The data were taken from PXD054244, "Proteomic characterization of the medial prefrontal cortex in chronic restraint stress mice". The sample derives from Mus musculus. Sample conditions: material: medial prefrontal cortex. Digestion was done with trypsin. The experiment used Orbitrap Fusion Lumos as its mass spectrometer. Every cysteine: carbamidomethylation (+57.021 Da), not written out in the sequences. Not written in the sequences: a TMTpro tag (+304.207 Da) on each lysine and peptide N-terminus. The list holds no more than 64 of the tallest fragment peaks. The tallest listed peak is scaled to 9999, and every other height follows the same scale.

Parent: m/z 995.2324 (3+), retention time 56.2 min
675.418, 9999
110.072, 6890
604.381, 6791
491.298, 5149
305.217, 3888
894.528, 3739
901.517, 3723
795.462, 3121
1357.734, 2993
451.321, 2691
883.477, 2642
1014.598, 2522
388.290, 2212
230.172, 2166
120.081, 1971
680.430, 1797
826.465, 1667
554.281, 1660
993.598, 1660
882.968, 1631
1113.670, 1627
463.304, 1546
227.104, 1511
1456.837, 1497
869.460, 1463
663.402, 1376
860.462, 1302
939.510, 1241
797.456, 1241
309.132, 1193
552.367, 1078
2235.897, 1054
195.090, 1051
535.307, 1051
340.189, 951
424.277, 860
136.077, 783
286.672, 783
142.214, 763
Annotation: 451.321: y1+ | 552.367: y2+ | 680.430: y3+ | 795.462: y4+ | 894.528: y5+ | 993.598: y6+ | 491.298: b1+ | 604.381: b2+ | 675.418: b3+ | 901.517: b5+ | 1014.598: b6+ | 1113.670: b7+ | 1357.734: b9+ | 882.968: b13++ | 939.510: b14++ | 663.402: y3-NH3+ | 463.304: a1+ | 195.090: internal HG | 227.104: internal PE | 309.132: internal HGN | 340.189: internal PEL | 554.281: internal PELVD | 110.072: H immonium | 305.217: tag ion | 883.477: b13++ M+1
Sequences that fit:
1) WIAPELVDEVHGNLLVVDQTK 0.99
Modifications: only the fixed ones
Elemental formula: C124[13C]14H221N29[15N]4O39
Monoisotopic mass: 2982.6676 Da
Precursor error: +2.6 ppm
Share of listed intensity explained: 79%
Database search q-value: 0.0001
Protein's organism: Mus musculus
Order taken from the database: P4-E5, D8-E9, V10-N13